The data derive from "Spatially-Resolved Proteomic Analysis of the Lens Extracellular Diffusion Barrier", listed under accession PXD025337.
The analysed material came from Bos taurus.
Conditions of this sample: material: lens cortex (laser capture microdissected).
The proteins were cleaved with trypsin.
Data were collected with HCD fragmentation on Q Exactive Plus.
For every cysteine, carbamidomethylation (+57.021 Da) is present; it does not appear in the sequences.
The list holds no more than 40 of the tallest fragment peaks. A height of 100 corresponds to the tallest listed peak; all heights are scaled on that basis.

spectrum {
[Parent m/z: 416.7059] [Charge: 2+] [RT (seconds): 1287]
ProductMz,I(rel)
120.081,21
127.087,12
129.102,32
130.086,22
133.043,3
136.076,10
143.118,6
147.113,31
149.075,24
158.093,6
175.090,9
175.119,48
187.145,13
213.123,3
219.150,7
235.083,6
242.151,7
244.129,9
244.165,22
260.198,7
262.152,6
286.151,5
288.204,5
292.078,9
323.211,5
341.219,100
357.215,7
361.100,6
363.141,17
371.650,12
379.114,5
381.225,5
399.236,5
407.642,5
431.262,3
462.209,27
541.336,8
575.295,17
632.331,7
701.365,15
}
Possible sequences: {"MCSIPPK": "secure, 99%"}
PTMs: only the fixed ones | Molecular formula: C35H61N9O10S2 | Theoretical neutral mass: 831.3983 Da | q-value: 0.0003 | Protein: Calcium regulated heat stable protein 1 (CARHSP1, A0AAA9TBX6) | Measured neutral mass: 831.397 Da | Order taken from the database: none
Marked peaks: y1+ = 147.113, y2+ = 244.165, y3+ = 341.219, y5+ = 541.336, y6+ = 701.365, b2+ = 292.078, b3+ = 379.114, y1-H2O+ = 129.102, y1-NH3+ = 130.086, b3-H2O+ = 361.100, immonium C(cam) = 133.043